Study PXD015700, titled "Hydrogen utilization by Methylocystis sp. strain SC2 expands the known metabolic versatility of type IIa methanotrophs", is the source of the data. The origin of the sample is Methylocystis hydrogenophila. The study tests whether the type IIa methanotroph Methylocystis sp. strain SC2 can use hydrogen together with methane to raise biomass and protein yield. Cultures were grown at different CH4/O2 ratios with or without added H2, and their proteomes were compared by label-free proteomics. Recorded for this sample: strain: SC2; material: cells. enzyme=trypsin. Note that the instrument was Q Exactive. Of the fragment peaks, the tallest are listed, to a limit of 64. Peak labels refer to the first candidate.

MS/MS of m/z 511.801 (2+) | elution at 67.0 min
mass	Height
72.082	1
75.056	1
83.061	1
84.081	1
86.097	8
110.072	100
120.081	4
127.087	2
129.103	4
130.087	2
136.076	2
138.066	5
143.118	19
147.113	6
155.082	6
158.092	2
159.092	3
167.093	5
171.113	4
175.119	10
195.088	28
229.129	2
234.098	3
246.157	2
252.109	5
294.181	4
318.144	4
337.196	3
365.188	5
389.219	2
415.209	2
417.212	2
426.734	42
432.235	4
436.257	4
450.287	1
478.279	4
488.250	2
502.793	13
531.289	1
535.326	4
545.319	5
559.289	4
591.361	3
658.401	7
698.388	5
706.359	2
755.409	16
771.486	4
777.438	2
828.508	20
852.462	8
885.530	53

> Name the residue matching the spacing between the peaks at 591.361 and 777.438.
The match is tryptophan (W): gap 186.077, residue mass 186.079.

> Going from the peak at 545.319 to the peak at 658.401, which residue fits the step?
The interval measures 113.082 and matches leucine or isoleucine (L/I), residue mass 113.084.

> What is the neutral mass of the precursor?
In daltons, 1021.587, from (m/z − 1.00728) × 2.

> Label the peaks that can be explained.
imm. L/I 86.10, imm. H 110.07, internal-GL-CO 143.12, y1-NH3 158.09, imm. W 159.09, a2 167.09, internal-GL 171.11, y1 175.12, b2 195.09, y2-NH3 229.13, b3-H2O 234.10, y2 246.16, b3 252.11, b7++ 389.22, y3-NH3 415.21, y3 432.24, b5 478.28, precursor-H2O++ 502.79, y4 545.32, b6 591.36, y5 658.40, y6 771.49, b7 777.44, y7 828.51, y8 885.53

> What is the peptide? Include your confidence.
* HGGLLLWAR | 90%

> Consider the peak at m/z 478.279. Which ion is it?
It is b5 at m/z 478.279: the first 5 residues (HGGLL), charge 1+.

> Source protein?
Uncharacterized protein (LMG27198_20710, A0A9W6GUF0, Methylocystis echinoides), residues 154 to 162; it is shared, with other genes numbering 2.

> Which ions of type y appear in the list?
y1, y2, y3, y4, y5, y6, y7 and y8.